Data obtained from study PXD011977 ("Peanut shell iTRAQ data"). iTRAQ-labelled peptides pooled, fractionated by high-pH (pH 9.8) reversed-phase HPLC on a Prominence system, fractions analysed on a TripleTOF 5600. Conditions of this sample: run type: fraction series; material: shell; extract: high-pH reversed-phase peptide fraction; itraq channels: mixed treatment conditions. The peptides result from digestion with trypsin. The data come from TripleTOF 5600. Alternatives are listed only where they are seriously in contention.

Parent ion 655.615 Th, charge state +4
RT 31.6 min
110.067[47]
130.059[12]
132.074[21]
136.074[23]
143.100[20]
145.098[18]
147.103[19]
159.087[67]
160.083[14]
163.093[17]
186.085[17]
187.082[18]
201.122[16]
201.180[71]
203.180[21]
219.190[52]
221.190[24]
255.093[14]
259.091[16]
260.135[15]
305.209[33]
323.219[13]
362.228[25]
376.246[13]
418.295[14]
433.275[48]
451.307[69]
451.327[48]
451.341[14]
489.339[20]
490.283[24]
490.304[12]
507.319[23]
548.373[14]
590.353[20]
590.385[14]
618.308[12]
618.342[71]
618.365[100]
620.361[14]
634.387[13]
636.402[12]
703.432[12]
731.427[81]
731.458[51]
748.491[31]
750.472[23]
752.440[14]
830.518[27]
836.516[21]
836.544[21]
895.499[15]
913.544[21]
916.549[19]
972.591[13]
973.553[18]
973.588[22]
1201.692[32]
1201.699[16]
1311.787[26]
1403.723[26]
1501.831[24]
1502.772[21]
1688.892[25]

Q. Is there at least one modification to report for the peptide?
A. Yep: an iTRAQ 8-plex tag on the N-terminus and an iTRAQ 8-plex tag on K19.

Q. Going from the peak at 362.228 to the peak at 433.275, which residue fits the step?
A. Gap 71.047: alanine (A), residue mass 71.037.

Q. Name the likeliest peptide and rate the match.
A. [+304.2054]-GAGQIVTWVSDPMHGNTIK[+304.2054], 99%

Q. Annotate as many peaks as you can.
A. b1 (362.228) | b2 (433.275) | y1 (451.327) | b4 (618.342) | b5 (731.427) | b6 (830.518) | y5 (836.516) | b7-H2O (913.544) | y6 (973.588) | y10 (1403.723) | y11 (1502.772) | y12 (1688.892)

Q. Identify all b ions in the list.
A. b1, b2, b4, b5 and b6.

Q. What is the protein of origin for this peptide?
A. Phospho-2-dehydro-3-deoxyheptonate aldolase (Ahy_A10g050833, A0A445BAL3), residues 408 to 426.